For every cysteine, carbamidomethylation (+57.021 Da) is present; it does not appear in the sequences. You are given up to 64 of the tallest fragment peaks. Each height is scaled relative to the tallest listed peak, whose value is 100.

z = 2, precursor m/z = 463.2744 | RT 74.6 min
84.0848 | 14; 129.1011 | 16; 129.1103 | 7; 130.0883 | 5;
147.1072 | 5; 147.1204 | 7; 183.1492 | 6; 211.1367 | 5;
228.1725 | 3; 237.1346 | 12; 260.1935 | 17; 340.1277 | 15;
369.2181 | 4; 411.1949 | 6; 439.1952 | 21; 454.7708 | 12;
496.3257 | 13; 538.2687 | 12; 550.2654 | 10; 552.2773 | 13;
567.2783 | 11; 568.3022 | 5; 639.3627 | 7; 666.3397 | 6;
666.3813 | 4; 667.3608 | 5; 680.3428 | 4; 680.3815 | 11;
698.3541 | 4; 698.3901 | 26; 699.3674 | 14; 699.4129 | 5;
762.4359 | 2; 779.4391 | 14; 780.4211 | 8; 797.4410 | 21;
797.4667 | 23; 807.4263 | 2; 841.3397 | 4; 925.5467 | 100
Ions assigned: 260.19 (y2 +LK) | 496.33 (y4 +HV) | 698.39 (y6 +SD) | 797.44 (y7 +V) | 228.17 (b2 +KV) | 567.28 (b5 +SDH) | 779.44 (b7 +VL) | 129.10 (y1-H2O) | 130.09 (y1-NH3) | 680.38 (y6-H2O) | 780.42 (y7-NH3) | 550.27 (b5-NH3) | 454.77 (precursor-NH3^2+) | 925.55 (precursor) | 439.20 (internal VSDH)
Candidate: KVSDHVLK
Probability correct: 99%
PTMs: none
Error: -5.4 ppm
Cleavages seen: 6 of 7
Precursor neutral mass: 924.534 Da

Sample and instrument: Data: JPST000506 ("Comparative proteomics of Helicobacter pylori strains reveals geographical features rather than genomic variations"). Recorded for this sample: organism: Helicobacter pylori. Digestion enzyme: trypsin.